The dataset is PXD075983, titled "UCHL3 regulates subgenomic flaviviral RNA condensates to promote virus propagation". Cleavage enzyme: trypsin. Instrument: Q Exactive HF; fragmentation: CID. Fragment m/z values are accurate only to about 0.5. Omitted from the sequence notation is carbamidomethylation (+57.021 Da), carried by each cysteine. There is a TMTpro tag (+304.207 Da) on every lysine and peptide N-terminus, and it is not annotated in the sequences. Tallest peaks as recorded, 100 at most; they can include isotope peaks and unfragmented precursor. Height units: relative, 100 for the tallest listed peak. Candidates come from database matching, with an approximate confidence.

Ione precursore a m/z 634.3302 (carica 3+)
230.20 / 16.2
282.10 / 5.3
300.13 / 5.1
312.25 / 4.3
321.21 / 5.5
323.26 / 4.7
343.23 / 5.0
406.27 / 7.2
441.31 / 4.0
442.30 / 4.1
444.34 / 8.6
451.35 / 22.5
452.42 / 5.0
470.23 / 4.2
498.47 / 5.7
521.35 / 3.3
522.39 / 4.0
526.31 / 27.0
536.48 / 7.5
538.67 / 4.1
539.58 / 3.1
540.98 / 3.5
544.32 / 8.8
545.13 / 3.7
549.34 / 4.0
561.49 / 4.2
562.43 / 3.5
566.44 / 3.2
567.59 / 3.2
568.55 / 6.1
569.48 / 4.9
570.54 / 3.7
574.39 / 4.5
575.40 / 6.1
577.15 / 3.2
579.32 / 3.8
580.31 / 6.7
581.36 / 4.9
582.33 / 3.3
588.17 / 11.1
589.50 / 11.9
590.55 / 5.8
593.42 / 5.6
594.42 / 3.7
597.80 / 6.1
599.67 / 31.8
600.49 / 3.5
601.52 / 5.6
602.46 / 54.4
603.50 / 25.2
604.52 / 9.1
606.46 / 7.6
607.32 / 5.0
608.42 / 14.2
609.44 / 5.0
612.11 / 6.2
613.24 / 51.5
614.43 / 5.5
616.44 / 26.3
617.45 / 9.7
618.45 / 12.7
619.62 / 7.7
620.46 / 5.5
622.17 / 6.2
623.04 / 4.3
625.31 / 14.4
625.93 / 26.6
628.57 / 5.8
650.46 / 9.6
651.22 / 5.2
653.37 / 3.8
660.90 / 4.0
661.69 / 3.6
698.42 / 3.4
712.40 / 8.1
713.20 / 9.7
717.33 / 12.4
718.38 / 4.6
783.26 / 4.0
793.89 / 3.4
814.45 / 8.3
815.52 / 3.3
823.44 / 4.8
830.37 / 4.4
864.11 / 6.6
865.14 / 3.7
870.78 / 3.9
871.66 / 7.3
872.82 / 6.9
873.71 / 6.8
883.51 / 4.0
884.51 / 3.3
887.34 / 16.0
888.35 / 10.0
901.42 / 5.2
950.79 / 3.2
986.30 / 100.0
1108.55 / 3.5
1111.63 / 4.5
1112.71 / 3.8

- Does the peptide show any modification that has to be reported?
  Yes. Mods: oxidation on M11.

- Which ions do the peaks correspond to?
  y2 312.25 | y3 441.31 | y4 588.17 | y5 717.33 | y6 830.37 | y7 887.34 | y7^2 444.34 | y9^2 544.32 | y11^2 650.46 | b1 406.27 | b3 602.46 | b5 814.45 | b6 901.42 | b6^2 451.35 | a3 574.39 | b3 13C 603.50 | y5 13C 718.38 | b5 13C 815.52 | y7 13C 888.35

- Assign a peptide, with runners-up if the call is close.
  1) TPVPDSLGLEM[Oxidation]EHR | near certain

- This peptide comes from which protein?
  Protein prenyltransferase alpha subunit repeat-containing protein 1 (PTAR1, Q7Z6K3), residues 359 to 372.

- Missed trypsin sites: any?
  No site was missed.

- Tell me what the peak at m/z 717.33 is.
  The signal at m/z 717.33 corresponds to y5, namely the last 5 residues (EMEHR), charge 1+.

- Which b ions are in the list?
  b1, b3, b5 and b6.